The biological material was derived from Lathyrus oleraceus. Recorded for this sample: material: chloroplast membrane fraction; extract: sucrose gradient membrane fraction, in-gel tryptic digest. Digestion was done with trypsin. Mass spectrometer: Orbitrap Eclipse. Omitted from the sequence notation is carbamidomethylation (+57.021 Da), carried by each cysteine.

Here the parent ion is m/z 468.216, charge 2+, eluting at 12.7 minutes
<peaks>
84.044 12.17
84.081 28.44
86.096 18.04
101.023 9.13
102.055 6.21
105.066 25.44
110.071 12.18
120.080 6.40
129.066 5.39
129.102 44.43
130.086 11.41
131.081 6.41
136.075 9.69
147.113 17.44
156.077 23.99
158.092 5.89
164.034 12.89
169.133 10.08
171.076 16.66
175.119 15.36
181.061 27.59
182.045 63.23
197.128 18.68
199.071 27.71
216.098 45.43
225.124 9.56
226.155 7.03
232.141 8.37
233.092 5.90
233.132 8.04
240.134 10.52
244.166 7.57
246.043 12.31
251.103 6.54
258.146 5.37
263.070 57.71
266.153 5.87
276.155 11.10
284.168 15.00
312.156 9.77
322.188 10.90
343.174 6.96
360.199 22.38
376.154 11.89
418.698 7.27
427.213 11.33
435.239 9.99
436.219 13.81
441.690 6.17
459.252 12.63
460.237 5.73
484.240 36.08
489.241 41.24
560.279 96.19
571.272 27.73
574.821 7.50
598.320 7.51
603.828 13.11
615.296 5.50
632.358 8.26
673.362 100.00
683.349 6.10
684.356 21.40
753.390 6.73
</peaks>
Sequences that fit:
1) DM(ox)LAEQGR: firm
Chemical formula: C36H62N12O15S
Theoretical neutral mass: 934.4178 Da
Matched intensity: 39%
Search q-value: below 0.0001
Precursor neutral mass: 934.417 Da
Interpreted peaks: 673.362 -> y6, 560.279 -> y5, 263.070 -> b2, 489.241 -> y4, 199.071 -> b2-CH4SO, 360.199 -> y3, 86.096 -> immonium L/I, 175.119 -> y1, 436.219 -> precursor-CH4SO^2, 84.044 -> immonium E-H2O, 376.154 -> b3, 312.156 -> b3-CH4SO, 232.141 -> y2, 343.174 -> y3-NH3, 102.055 -> immonium E, 158.092 -> y1-NH3